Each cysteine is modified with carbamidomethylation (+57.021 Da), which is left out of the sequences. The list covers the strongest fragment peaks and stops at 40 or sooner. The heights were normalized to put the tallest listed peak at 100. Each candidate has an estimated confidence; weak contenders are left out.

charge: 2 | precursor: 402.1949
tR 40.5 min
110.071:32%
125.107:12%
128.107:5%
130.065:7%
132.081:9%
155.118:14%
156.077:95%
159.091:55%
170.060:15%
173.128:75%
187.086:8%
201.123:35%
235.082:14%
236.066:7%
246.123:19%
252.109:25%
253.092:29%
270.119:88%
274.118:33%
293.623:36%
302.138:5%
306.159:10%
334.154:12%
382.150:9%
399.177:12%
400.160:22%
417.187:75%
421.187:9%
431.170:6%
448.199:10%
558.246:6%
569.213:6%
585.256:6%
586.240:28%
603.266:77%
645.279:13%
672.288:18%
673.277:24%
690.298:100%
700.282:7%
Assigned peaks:
156.077,y1
270.119,y2
417.187,y3
603.266,y4
302.138,y4(2+)
690.298,y5
201.123,b2
252.109,y2-H2O
253.092,y2-NH3
399.177,y3-H2O
400.160,y3-NH3
585.256,y4-H2O
586.240,y4-NH3
293.623,y4-NH3(2+)
672.288,y5-H2O
673.277,y5-NH3
173.128,a2
246.123,internal-SW-CO
274.118,internal-SW
306.159,internal-WF-CO
334.154,internal-WF
421.187,internal-SWF
448.199,internal-WFN
110.071,Imm-H
159.091,Imm-W
Best hit: LSWFNH
Est. probability: 0.99
Modified residues: none
Precursor mass error: -1.2 ppm
Intensity explained: 87%
Source protein: Cell adhesion molecule CEACAM21 (CEACAM21, Q3KPI0)
Location: 192-197
Protein's organism: Homo sapiens

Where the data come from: Source organism: Homo sapiens. Fragmentation was carried out by HCD.